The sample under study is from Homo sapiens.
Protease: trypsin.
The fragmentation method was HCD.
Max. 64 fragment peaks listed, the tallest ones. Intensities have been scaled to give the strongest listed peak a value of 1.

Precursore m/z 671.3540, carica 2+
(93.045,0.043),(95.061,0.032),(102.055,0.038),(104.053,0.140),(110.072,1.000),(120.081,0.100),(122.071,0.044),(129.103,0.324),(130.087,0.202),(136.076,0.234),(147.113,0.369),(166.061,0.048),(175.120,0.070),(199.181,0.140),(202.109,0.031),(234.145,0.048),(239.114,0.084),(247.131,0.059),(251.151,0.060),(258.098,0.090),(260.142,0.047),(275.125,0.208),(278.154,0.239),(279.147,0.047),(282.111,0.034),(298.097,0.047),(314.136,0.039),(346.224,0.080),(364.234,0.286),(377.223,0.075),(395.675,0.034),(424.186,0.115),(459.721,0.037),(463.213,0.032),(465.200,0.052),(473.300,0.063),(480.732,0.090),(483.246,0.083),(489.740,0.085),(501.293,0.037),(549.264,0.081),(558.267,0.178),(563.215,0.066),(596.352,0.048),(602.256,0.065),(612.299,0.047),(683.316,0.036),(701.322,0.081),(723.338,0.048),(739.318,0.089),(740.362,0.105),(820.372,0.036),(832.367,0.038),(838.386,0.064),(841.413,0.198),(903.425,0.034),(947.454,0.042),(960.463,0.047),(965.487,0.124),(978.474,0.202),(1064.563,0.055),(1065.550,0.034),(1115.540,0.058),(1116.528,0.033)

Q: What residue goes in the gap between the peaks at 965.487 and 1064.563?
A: Subtraction gives 99.076, which matches the residue mass of valine (V) (99.068).

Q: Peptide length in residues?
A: Residue count: 11.

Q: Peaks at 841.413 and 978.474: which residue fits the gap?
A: A difference of 137.061 is observed; it matches histidine (H), residue mass 137.059.

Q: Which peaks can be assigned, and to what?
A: immonium E 102.055, immonium M 104.053, immonium H 110.072, immonium F 120.081, y1-H2O 129.103, y1-NH3 130.087, y1 147.113, a2 199.181, internal HT 239.114, internal HH-CO 247.131, internal IH 251.151, y2-H2O 260.142, internal HH 275.125, y2 278.154, b3-H2O 346.224, b3 364.234, y3 377.223, internal TSFE 465.200, a4 473.300, y8-H2O²⁺ 480.732, b8²⁺ 483.246, y8²⁺ 489.740, b4 501.293, y9-H2O²⁺ 549.264, y9²⁺ 558.267, y6-NH3 723.338, y6 740.362, y7 841.413, y8-H2O 960.463, b8 965.487, y8 978.474, b9 1064.563, y9 1115.540

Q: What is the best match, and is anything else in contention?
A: IIHHTSFEVMK
P(correct): 99%
Close rivals: -

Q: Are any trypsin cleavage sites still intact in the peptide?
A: None present.